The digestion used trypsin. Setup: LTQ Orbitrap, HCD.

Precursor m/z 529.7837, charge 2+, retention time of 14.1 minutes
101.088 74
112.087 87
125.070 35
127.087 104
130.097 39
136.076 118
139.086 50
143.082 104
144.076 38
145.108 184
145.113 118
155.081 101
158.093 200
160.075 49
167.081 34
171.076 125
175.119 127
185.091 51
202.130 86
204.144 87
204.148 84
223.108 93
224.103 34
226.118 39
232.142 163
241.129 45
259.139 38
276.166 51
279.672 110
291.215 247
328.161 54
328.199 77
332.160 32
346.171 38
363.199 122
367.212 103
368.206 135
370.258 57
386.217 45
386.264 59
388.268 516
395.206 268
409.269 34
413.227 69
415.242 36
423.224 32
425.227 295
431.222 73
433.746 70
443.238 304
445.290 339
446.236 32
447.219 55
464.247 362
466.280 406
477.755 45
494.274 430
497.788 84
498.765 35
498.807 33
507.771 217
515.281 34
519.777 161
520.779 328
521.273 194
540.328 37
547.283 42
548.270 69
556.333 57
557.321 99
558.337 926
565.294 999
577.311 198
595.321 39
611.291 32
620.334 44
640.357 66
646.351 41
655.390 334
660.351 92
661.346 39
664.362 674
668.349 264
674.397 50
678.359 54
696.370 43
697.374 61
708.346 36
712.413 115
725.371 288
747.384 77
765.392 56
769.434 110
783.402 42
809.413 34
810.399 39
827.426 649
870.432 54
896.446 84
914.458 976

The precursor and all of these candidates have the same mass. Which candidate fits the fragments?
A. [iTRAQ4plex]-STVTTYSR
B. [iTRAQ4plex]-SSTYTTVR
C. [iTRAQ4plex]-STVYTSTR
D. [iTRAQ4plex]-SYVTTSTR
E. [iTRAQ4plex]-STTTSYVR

Which one? D, [iTRAQ4plex]-SYVTTSTR.

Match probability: 99%
Peaks accounted for: Imm-R-NH3 = 112.09, Imm-Y = 136.08, intact tag = 145.11, y1-NH3+ = 158.09, y1+ = 175.12, a1+ = 204.15, b1+ = 232.14, y2-NH3+ = 259.14, y2+ = 276.17, y3-NH3+ = 346.17, y3+ = 363.20, a2+ = 367.21, b2+ = 395.21, y4-H2O+ = 446.24, y4-NH3+ = 447.22, y4+ = 464.25, a3+ = 466.28, b3+ = 494.27, precursor-H2O++ = 520.78, precursor-NH3++ = 521.27, y5-H2O+ = 547.28, y5-NH3+ = 548.27, y5+ = 565.29, b4-H2O+ = 577.31, b4+ = 595.32, y6-H2O+ = 646.35, y6+ = 664.36, b5-H2O+ = 678.36, b5+ = 696.37, b6-H2O+ = 765.39, b6+ = 783.40, y7-H2O+ = 809.41, y7-NH3+ = 810.40, y7+ = 827.43